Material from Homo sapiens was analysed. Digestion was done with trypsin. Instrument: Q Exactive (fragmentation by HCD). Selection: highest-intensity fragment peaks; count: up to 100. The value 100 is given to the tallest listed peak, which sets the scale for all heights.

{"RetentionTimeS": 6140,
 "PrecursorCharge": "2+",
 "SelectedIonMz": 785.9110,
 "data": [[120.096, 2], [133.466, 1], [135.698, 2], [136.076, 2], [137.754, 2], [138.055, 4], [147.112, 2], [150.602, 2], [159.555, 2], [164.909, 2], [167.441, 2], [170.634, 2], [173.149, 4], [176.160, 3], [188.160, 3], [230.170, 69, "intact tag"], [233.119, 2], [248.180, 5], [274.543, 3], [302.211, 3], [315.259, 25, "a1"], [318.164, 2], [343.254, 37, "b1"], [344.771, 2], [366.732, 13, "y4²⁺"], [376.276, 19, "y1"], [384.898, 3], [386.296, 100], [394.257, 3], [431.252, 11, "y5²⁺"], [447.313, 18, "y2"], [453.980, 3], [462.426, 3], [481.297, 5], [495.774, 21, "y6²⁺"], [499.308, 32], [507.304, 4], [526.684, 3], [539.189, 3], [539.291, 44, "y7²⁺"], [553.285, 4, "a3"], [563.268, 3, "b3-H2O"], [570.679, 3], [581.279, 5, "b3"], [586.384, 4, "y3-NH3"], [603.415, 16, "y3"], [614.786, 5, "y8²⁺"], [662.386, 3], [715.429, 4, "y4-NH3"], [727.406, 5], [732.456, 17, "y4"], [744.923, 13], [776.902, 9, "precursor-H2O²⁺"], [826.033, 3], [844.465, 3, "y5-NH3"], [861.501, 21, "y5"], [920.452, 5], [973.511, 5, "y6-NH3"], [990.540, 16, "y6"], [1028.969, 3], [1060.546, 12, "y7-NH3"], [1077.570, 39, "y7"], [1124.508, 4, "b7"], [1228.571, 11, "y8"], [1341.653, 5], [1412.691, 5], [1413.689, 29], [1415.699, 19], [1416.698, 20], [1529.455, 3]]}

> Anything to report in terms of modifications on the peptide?
Yes, as follows: a TMT 6/10/11-plex tag on the N-terminus, trioxidation on C2 and a TMT 6/10/11-plex tag on K9.

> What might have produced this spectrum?
  [TMT6plex]-IC[Trioxidation]SEEERAK[TMT6plex] | 90%